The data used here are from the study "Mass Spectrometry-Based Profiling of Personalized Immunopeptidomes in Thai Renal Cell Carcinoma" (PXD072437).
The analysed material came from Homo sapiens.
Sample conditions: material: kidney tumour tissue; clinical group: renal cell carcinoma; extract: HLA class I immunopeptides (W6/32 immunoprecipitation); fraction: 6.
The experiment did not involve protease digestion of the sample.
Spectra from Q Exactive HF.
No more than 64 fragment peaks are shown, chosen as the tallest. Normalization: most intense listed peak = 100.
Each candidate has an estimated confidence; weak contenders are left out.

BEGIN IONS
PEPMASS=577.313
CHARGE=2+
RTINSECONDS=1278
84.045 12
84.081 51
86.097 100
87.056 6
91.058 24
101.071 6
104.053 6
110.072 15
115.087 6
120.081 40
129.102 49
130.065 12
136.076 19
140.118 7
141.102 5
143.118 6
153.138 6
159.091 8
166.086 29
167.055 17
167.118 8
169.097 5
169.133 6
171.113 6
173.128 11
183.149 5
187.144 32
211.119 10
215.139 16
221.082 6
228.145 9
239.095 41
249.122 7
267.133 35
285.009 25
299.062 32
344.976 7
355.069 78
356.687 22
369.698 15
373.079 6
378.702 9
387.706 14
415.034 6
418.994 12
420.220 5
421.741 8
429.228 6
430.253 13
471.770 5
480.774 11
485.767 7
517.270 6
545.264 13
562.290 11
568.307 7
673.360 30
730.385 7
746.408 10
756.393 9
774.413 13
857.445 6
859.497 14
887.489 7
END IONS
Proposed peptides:
1. ARMWKTLTF | firm
Share of listed intensity explained: 42% | Bond coverage: 6 of 8 | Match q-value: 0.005 | From protein: Cytochrome c oxidase subunit 6A1, mitochondrial (COX6A1, P12074)
Ions assigned: 166.086 [y(1)], 267.133 [y(2)], 228.145 [b(2)], 545.264 [b(4)], 673.360 [b(5)], 774.413 [b(6)], 387.706 [b(6)++], 887.489 [b(7)], 249.122 [y(2)-H2O], 211.119 [b(2)-NH3], 756.393 [b(6)-H2O], 378.702 [b(6)-H2O++], 485.767 [b(8)-H2O++], 517.270 [a(4)], 746.408 [a(6)], 859.497 [a(7)], 568.307 [precursor-H2O++], 84.081 [imm. K-NH3], 86.097 [imm. L/I], 104.053 [imm. M], 120.081 [imm. F], 159.091 [imm. W]